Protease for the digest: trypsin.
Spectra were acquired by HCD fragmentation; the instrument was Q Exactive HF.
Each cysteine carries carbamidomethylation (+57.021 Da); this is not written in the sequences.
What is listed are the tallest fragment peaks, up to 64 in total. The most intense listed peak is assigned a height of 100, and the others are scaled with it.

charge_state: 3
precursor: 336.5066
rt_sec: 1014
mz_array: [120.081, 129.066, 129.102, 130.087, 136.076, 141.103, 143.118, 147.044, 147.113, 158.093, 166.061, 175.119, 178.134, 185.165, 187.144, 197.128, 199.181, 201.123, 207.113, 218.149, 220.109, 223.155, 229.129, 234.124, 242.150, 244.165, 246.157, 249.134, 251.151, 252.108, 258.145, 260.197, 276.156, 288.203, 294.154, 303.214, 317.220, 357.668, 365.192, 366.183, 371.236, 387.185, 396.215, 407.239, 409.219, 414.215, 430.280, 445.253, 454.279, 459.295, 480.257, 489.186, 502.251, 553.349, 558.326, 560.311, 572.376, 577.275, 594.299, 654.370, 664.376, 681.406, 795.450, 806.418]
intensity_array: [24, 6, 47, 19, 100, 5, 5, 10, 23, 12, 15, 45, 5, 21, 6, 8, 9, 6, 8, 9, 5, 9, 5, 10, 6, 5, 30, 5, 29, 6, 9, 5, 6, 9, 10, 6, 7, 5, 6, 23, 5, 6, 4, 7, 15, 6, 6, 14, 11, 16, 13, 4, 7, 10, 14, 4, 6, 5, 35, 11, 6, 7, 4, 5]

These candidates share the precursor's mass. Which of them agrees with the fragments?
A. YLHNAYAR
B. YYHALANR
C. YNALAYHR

Candidate A. The matched b and y ions number 7 for A, 1 for B and 1 for C.

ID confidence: 99%
Peak identities:
m/z 175.119: y1
m/z 246.157: y2
m/z 409.219: y3
m/z 480.257: y4
m/z 594.299: y5
m/z 366.183: y6^2
m/z 414.215: b3
m/z 158.093: y1-NH3
m/z 229.129: y2-NH3
m/z 577.275: y5-NH3
m/z 357.668: y6-NH3^2
m/z 365.192: LHN internal
m/z 136.076: Imm-Y